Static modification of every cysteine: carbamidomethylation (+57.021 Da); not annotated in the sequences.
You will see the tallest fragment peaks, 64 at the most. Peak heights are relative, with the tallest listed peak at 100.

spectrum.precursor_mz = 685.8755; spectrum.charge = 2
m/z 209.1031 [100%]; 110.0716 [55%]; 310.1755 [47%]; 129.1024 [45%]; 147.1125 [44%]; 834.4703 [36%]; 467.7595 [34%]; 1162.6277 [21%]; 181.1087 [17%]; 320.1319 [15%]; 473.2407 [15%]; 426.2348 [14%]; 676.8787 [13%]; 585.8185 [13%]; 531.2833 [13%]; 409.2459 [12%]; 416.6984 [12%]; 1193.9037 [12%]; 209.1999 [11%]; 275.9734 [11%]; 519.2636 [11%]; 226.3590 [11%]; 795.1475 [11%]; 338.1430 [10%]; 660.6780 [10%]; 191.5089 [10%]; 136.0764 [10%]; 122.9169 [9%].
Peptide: HAEKAPTNIVYK
Conf.: very high
Alternatives: none
Modified residues: none; Monoisotopic mass: 1369.7354 Da; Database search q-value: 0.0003; Taxon: Homo sapiens; Order not fixed by the main ion series: H1-A2, K4-A5, P6-I9
Peak assignments: 209.1031 b2, 110.0716 Imm-H, 310.1755 y2, 129.1024 y1-18, 147.1125 y1, 834.4703 y7, 1162.6277 y10, 181.1087 a2, 320.1319 b3-18, 473.2407 b9-17(2+), 426.2348 internal EKAP, 676.8787 p-18(2+), 531.2833 b10(2+), 409.2459 y3, 416.6984 b8-17(2+), 519.2636 b5-18, 338.1430 b3, 136.0764 Imm-Y

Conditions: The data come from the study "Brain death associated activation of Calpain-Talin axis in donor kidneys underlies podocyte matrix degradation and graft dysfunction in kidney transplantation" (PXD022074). The sample was obtained from Homo sapiens. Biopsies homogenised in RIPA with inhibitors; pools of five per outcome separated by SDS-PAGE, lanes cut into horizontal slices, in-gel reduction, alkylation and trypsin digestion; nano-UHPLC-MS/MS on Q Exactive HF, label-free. Sample details: run type: fraction series; material: kidney cortex biopsy, pooled; fraction: gel slice 17. Peptides were generated by digestion with trypsin. Acquired on Q Exactive HF.